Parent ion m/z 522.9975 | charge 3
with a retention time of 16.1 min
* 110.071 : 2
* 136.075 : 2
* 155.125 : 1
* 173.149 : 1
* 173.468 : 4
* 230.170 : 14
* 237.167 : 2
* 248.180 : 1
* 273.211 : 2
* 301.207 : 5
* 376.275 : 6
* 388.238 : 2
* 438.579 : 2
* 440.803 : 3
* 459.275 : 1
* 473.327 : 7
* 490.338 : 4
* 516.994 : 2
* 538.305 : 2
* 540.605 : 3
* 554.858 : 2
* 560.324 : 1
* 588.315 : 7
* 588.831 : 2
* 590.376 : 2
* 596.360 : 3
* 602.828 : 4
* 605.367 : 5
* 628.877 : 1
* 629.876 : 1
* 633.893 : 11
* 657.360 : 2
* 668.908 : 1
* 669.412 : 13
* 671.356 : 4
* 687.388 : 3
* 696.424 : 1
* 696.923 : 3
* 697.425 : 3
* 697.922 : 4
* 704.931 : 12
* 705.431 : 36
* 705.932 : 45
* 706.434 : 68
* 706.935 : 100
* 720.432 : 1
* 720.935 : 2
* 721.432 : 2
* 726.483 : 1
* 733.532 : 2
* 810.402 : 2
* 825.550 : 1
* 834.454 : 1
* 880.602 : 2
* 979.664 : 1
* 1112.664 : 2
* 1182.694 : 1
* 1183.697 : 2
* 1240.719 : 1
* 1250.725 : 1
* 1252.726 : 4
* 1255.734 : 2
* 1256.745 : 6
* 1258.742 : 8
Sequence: [TMT6plex]-ASAEVFK[TMT6plex]K[TMT6plex] (90%)
Mods: a TMT 6/10/11-plex tag on the N-terminus, a TMT 6/10/11-plex tag on K7 and a TMT 6/10/11-plex tag on K8
Cleavages seen: 7 of 7
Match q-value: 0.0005
Organism: Chaetomium thermophilum
Neutral mass: 1565.971 Da
Residues the ladder does not order: none
Peak labels:
mz,ion
230.170,whole tag
633.893,y7^2
588.315,b4
376.275,y1
301.207,b1
490.338,y4^2
596.360,b7^2
687.388,b5
440.803,y3^2
880.602,y3
590.376,y6^2
516.994,p-H2O^3
554.858,y5^2
388.238,b2
273.211,a1
733.532,y2
834.454,b6
459.275,b3
560.324,a4
979.664,y4

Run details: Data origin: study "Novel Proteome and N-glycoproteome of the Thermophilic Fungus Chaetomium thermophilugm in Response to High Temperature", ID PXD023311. Species sampled: Thermochaetoides thermophila. Sample conditions: strain: CGMCC 3.17990; material: mycelium; medium: CCM medium; time: 3 days growth; temperature: 30, 50 and 55 °C mixed in one TMT set; fraction: 16. The proteins underwent trypsin digestion. Data were collected with HCD fragmentation on Q Exactive Plus.